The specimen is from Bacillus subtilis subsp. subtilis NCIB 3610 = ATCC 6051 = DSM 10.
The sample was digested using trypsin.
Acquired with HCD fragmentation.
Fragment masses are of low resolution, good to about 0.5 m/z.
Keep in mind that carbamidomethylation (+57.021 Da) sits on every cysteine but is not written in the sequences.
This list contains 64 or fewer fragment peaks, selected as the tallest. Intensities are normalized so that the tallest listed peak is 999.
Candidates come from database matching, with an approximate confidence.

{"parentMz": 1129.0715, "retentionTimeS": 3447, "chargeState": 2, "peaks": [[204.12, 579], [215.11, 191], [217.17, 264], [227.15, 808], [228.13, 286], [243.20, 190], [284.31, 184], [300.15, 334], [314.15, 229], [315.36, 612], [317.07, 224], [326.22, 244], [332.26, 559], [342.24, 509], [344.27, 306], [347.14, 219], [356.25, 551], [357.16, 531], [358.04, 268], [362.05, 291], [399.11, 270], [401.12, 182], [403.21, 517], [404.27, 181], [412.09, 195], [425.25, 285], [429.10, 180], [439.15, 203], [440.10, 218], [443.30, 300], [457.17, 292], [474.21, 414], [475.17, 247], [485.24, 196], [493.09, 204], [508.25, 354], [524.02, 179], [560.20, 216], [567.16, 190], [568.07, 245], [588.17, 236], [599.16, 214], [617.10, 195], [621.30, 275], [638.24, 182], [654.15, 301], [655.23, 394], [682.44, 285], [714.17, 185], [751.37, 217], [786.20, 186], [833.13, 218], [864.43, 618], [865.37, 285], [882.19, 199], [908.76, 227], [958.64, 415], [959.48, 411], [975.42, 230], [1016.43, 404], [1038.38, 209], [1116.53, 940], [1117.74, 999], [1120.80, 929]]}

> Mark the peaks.
y2 +GK 204.12 | y3 +Q 332.26 | y4 +A 403.21 | y5 +A 474.21 | y6 +F 621.30 | y10 1116.53 | y16^2+ 958.64 | y17^2+ +D 1016.43 | b2 +LI 227.15 | b3 +D 342.24 | b4 +T 443.30 | b4-18 425.25 | b7-17 864.43 | a3 or y3-18 314.15 | y4 13C 404.27 | b7-17 13C 865.37

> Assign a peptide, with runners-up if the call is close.
LIDTYQFMEPLREFAAQGK (prob. 99%)

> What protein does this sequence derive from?
Pyridoxal 5'-phosphate synthase subunit PdxT (pdxT, P37528), residues 55 to 73.

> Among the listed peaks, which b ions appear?
b2, b3 and b4.